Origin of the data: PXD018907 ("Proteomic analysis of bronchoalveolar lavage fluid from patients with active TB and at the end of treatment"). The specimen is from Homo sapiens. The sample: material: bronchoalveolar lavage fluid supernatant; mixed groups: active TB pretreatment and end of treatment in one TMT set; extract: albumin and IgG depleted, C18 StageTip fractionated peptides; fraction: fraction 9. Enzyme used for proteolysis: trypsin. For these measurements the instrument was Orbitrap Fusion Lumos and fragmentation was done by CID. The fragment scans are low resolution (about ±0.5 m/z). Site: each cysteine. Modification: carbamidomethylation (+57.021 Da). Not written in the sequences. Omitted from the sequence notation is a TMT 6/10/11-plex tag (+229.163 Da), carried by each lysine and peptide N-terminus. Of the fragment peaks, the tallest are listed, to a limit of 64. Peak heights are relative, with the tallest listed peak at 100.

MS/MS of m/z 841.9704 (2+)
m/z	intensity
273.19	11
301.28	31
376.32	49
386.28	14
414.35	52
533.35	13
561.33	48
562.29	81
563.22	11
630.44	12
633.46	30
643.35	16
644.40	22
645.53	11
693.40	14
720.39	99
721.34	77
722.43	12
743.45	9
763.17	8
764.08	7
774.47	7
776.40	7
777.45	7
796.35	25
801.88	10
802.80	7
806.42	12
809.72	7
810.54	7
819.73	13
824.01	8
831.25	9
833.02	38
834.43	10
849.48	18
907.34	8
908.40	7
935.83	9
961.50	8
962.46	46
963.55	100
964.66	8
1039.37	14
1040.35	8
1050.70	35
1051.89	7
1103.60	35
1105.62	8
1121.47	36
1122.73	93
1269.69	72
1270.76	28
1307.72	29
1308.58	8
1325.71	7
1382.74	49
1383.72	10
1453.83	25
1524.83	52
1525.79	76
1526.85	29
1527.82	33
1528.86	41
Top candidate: ALFCLESAWK [confident, 99%]
Mods: only the fixed ones; Formula: C73[13C]8H125N15[15N]2O19S; Monoisotopic mass: 1681.9267 Da; Precursor error: -0.3 ppm; Protein match: Alpha-2-macroglobulin (A2M, P01023); Residues: 1124-1133; Protein's organism: Homo sapiens; Precursor neutral mass: 1681.926 Da; Order not shown by the fragments: none
Fragment annotation: [(273.19, "a1"), (301.28, "b1"), (376.32, "y1"), (386.28, "a2"), (414.35, "b2"), (533.35, "a3"), (561.33, "b3"), (562.29, "y2"), (563.22, "y2 isotope"), (633.46, "y3"), (693.40, "a4"), (720.39, "y4"), (833.02, "p-H2O^2+"), (834.43, "b5"), (849.48, "y5"), (962.46, "y6"), (963.55, "b6"), (964.66, "b6 isotope"), (1050.70, "b7"), (1051.89, "b7 isotope"), (1103.60, "b8-H2O"), (1105.62, "y7-NH3"), (1121.47, "b8"), (1122.73, "y7"), (1269.69, "y8"), (1270.76, "y8 isotope"), (1307.72, "b9"), (1308.58, "b9 isotope"), (1382.74, "y9"), (1383.72, "y9 isotope")]